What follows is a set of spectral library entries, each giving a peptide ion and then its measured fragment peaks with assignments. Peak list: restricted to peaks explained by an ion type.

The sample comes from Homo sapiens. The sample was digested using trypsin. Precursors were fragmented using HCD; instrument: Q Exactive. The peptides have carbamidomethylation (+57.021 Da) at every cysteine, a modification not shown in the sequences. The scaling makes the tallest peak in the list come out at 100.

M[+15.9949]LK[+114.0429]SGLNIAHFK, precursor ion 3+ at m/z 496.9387
m/z = 110.072; I = 100; ann = immonium H | m/z = 120.081; I = 43; ann = immonium F | m/z = 129.103; I = 62; ann = y1-H2O | m/z = 130.087; I = 25; ann = y1-NH3 | m/z = 147.113; I = 34; ann = y1 | m/z = 197.129; I = 11; ann = b2-CH4SO | m/z = 200.140; I = 22; ann = int LN-CO | m/z = 209.104; I = 40; ann = int AH | m/z = 228.135; I = 13; ann = int LN | m/z = 233.132; I = 65; ann = a2 |
m/z = 257.140; I = 10; ann = int HF-CO | m/z = 261.127; I = 14; ann = b2 | m/z = 276.171; I = 10; ann = y2-H2O | m/z = 285.136; I = 28; ann = int HF | m/z = 294.182; I = 60; ann = y2 | m/z = 322.188; I = 25; ann = int IAH | m/z = 356.173; I = 29; ann = int AHF | m/z = 372.189; I = 10; ann = b6-NH3++ | m/z = 413.233; I = 8; ann = y7-NH3++ | m/z = 431.242; I = 50; ann = y3 |
m/z = 436.232; I = 13; ann = int NIAH | m/z = 469.257; I = 8; ann = int IAHF | m/z = 485.256; I = 8; ann = b3-H2O | m/z = 502.279; I = 99; ann = y4 | m/z = 615.364; I = 41; ann = y5 | m/z = 712.378; I = 14; ann = y6-NH3 | m/z = 729.407; I = 37; ann = y6 | m/z = 760.405; I = 8; ann = b6 | m/z = 899.512; I = 8; ann = y8
Certainty: 99%